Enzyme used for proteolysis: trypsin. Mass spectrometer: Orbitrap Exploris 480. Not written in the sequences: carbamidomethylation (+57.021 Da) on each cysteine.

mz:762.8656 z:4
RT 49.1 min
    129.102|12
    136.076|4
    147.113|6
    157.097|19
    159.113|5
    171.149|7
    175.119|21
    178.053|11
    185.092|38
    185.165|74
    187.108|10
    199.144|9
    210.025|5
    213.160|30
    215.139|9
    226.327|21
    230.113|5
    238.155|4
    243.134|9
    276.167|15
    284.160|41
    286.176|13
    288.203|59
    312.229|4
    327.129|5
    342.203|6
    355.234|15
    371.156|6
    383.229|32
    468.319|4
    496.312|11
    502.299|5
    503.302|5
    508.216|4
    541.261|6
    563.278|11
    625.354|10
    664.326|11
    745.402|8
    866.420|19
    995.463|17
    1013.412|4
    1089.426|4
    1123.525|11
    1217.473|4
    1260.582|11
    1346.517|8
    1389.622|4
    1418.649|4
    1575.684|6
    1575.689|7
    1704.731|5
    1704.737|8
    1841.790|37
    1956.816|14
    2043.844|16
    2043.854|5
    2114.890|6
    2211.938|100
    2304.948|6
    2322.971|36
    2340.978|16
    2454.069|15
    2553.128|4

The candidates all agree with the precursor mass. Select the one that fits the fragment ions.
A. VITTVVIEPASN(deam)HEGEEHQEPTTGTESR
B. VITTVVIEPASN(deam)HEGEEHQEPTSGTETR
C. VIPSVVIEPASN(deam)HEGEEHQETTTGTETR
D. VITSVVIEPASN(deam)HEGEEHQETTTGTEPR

C

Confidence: 95%
Peak identities: y1 +R = 175.119, y2 +T = 276.167, y5 +GTE = 563.278, y6 +T = 664.326, y8 +TT = 866.420, y9 +E = 995.463, y10 +Q = 1123.525, y11 +H = 1260.582, y12 +E = 1389.622, y14 +GE = 1575.689, y15 +E = 1704.731, y16 +H = 1841.790, y17 +N(deam) = 1956.816, y18 +S = 2043.844, y19 +A = 2114.890, y20 +P = 2211.938, y21 +E = 2340.978, y22 +I = 2454.069, y23 +V = 2553.128, y26^2 +PSV = 1418.649, b2 +VI = 213.160, b5 +PSV = 496.312, y21-H2O = 2322.971, a2 = 185.165, a5 = 468.319, PS-CO internal = 157.097, SV-CO internal = 159.113, VV-CO internal = 171.149, PS internal = 185.092, SV internal = 187.108, VV internal = 199.144, IE-CO internal = 215.139, IE internal = 243.134, PSV internal = 284.160, SVV internal = 286.176, VVI internal = 312.229, VIE internal = 342.203, PASN(deam) internal = 371.156, PSVV internal = 383.229, PASN(deam)H internal = 508.216, PSVVIE internal = 625.354